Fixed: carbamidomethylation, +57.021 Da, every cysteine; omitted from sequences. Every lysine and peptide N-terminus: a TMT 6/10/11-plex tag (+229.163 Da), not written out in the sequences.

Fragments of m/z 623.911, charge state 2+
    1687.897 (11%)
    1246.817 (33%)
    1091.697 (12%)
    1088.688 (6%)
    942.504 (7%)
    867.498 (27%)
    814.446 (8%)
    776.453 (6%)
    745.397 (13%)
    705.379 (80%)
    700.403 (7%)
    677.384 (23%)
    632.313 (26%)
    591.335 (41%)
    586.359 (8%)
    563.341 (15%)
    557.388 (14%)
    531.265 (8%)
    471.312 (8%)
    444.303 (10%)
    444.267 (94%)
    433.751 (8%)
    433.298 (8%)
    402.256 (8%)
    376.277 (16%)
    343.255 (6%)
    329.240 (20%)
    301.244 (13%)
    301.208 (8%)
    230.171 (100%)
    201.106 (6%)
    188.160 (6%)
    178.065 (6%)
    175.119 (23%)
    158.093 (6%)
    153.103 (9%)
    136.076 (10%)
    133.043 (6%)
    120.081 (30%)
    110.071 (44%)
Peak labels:
376.277  y1 +K
301.208  b1 +A
402.256  b2 +T
1246.817  precursor
230.171  whole tag
Best candidate: ATVSGLLK, probability 90%
Mods: only the fixed ones; Calculated monoisotopic mass: 1245.8062 Da; Intensity explained: 21%; Backbone bonds with an ion: 3 of 7; Measured neutral mass: 1245.807 Da; Order not fixed by the main ion series: V3-L7

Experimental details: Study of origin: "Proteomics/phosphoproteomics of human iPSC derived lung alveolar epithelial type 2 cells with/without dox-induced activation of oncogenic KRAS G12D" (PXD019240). The specimen is from Homo sapiens. Digestion: trypsin. Acquisition was done on Q Exactive HF-X. These are deconvoluted peaks, so an ion of higher charge, the precursor included, can appear at its 1+ m/z.